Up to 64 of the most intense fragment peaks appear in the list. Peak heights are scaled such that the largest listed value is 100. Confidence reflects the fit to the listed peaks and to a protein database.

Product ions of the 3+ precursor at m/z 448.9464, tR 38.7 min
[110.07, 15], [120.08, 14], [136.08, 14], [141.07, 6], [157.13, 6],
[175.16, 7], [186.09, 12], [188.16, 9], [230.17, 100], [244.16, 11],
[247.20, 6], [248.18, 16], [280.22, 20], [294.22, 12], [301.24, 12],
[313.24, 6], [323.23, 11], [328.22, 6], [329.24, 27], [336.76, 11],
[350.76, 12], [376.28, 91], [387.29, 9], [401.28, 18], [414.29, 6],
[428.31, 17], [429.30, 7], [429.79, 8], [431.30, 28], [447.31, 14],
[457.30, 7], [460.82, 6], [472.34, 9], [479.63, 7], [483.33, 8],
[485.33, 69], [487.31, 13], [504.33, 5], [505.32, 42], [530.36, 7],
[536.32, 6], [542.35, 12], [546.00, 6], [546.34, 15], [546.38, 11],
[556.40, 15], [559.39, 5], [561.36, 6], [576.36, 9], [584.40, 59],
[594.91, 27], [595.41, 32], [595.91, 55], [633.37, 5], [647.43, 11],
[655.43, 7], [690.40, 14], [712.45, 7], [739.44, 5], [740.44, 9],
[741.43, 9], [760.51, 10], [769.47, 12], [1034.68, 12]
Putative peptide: [+229.1629]-VVGVAGGAEK[+229.1629]
Confidence in the match: firm
PTMs: a TMT 6/10/11-plex tag on the N-terminus and a TMT 6/10/11-plex tag on K10; Chemical formula: C54[13C]8H107N13[15N]2O17; Share of listed intensity explained: 49%; Stretches of unproven order: none
Labelled peaks: 186.09 (int(AGG)); 230.17 (intact tag); 244.16 (y2-H2O 2+); 301.24 (a1); 329.24 (b1); 376.28 (y1); 428.31 (b2); 485.33 (b3); 487.31 (y2-H2O); 505.32 (y2); 556.40 (a4); 576.36 (y3); 584.40 (b4); 633.37 (y4); 655.43 (b5); 690.40 (y5); 712.45 (b6); 769.47 (b7)

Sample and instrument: Proteins were proteolysed with trypsin.